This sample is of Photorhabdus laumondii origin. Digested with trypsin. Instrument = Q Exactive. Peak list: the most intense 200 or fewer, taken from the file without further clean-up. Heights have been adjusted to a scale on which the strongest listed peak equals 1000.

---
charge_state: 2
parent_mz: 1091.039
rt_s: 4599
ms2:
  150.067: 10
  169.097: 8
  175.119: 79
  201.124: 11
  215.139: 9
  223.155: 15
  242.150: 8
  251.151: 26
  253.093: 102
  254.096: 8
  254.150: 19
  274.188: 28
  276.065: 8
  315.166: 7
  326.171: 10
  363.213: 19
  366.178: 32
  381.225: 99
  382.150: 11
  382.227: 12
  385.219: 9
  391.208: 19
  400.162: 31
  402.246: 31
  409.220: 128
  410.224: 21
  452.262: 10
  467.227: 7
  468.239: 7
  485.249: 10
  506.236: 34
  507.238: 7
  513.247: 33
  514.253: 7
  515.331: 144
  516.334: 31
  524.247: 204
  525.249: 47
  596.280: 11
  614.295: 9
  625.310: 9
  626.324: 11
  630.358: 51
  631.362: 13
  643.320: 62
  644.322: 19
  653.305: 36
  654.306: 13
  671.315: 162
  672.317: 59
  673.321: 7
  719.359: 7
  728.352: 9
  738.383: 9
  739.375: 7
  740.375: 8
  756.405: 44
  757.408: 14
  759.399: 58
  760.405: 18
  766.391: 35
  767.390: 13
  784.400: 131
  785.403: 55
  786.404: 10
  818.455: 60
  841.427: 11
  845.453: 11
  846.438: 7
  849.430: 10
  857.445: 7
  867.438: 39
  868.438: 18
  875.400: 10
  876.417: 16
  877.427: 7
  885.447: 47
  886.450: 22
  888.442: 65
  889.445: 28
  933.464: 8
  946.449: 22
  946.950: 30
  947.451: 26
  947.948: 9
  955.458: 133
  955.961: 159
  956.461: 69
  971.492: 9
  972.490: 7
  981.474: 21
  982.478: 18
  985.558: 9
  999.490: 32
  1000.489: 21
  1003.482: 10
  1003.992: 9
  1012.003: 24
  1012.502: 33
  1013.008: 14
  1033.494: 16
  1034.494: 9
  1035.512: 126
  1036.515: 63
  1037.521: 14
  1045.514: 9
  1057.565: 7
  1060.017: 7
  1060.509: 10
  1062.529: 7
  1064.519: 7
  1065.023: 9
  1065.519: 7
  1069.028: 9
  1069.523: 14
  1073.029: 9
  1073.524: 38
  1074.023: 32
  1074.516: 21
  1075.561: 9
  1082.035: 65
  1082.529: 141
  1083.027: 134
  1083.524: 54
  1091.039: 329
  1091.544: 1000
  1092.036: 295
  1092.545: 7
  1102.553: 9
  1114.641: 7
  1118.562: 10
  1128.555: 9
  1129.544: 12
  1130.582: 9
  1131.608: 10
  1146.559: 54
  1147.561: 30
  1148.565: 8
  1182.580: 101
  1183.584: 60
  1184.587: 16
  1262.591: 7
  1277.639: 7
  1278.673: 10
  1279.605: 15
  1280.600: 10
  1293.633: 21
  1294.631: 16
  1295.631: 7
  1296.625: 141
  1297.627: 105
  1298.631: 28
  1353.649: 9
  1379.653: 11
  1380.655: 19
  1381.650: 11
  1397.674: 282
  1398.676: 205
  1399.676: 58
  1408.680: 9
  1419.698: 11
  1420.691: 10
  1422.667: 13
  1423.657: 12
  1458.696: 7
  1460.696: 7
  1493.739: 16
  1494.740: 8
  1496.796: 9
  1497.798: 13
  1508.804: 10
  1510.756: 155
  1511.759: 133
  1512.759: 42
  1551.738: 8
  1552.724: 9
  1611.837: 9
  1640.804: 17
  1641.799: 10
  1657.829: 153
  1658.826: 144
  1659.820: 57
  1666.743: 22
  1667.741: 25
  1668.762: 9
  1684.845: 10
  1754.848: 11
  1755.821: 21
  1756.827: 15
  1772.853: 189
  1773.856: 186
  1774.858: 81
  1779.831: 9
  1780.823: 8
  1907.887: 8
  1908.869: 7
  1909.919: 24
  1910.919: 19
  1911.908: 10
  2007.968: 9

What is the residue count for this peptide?
Length: 18 residues.

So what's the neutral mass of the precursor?
Neutral mass: 2180.063 Da; formula: (m/z − 1.00728) × 2.

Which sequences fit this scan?
GTLHDFLTNFFEEDLQVR - very strong

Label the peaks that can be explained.
1091.039	parent++
1397.674	y_11+
1398.676	y_11+ M+1
524.247	b_5+
1772.853	y_14+
1773.856	y_14+ M+1
671.315	b_6+
955.961	y_15++ M+1
1510.756	y_12+
1657.829	y_13+
515.331	y_4+
1658.826	y_13+ M+1
1296.625	y_10+
1082.529	parent-NH3++
1083.027	parent-NH3++ M+1
1511.759	y_12+ M+1
955.458	y_15++
784.400	b_7+
409.220	b_4+
1035.512	y_8+
1297.627	y_10+ M+1
253.093	int(HD)
1182.580	y_9+
381.225	a_4+
1774.858	y_14+ M+2
175.119	y_1+
956.461	y_15++ M+2
1082.035	parent-H2O++
888.442	y_7+
1036.515	y_8+ M+1
643.320	a_6+
1183.584	y_9+ M+1
672.317	b_6+ M+1
1399.676	y_11+ M+2
759.399	y_6+
1659.820	y_13+ M+2
785.403	b_7+ M+1
1146.559	b_10+
1083.524	parent-NH3++ M+2
630.358	y_5+
885.447	b_8+
525.249	b_5+ M+1
756.405	a_7+
1512.759	y_12+ M+2
867.438	b_8-H2O+
653.305	b_6-H2O+
766.391	b_7-H2O+
506.236	b_5-H2O+
513.247	int(LHDF)
1012.502	y_16++ M+1
999.490	b_9+
366.178	int(LHD)
516.334	y_4+ M+1
400.162	int(HDF)
402.246	y_3+
1147.561	b_10+ M+1
946.950	y_15-NH3++
1298.631	y_10+ M+2
274.188	y_2+
889.445	y_7+ M+1
947.451	y_15-NH3++ M+1
251.151	int(LH)
1667.741	b_14+ M+1
1012.003	y_16++
1909.919	y_15+
946.449	y_15-H2O++
886.450	b_8+ M+1
1666.743	b_14+
1000.489	b_9+ M+1
1293.633	b_11+
1755.821	y_14-NH3+
981.474	b_9-H2O+
410.224	b_4+ M+1
254.150	b_3-H2O+
1910.919	y_15+ M+1
391.208	b_4-H2O+
644.322	a_6+ M+1
1380.655	y_11-NH3+
868.438	b_8-H2O+ M+1
982.478	b_9-H2O+ M+1
760.405	y_6+ M+1
1640.804	y_13-NH3+
1294.631	b_11+ M+1
1493.739	y_12-NH3+
1184.587	y_9+ M+2
1756.827	y_14-NH3+ M+1
223.155	int(LH-CO)
1279.605	y_10-NH3+
757.408	a_7+ M+1
1037.521	y_8+ M+2
1013.008	y_16++ M+2
1422.667	b_12+
631.362	y_5+ M+1
654.306	b_6-H2O+ M+1
767.390	b_7-H2O+ M+1
382.227	a_4+ M+1
1423.657	b_12+ M+1
1379.653	y_11-H2O+
1754.848	y_14-H2O+
1381.650	y_11-NH3+ M+1
1641.799	y_13-NH3+ M+1
1280.600	y_10-NH3+ M+1
1911.908	y_15+ M+2
1003.482	y_16-NH3++
786.404	b_7+ M+2
1118.562	a_10+
947.948	y_15-NH3++ M+2
1779.831	b_15+
1003.992	y_16-NH3++ M+1
1668.762	b_14+ M+2
1128.555	b_10-H2O+
971.492	a_9+
215.139	int(TL)
385.219	y_3-NH3+
1907.887	b_16+
242.150	int(LQ)
1148.565	b_10+ M+2
254.096	int(HD) M+1
1494.740	y_12-NH3+ M+1
1780.823	b_15+ M+1
673.321	b_6+ M+2
857.445	a_8+
467.227	int(TLHD)
514.253	int(LHDF) M+1
1908.869	b_16+ M+1
1295.631	b_11+ M+2
972.490	a_9+ M+1
507.238	b_5-H2O+ M+1
1062.529	y_17++

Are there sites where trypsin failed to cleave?
None were missed.

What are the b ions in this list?
b4, b5, b6, b7, b8, b9, b10, b11, b12, b14, b15 and b16.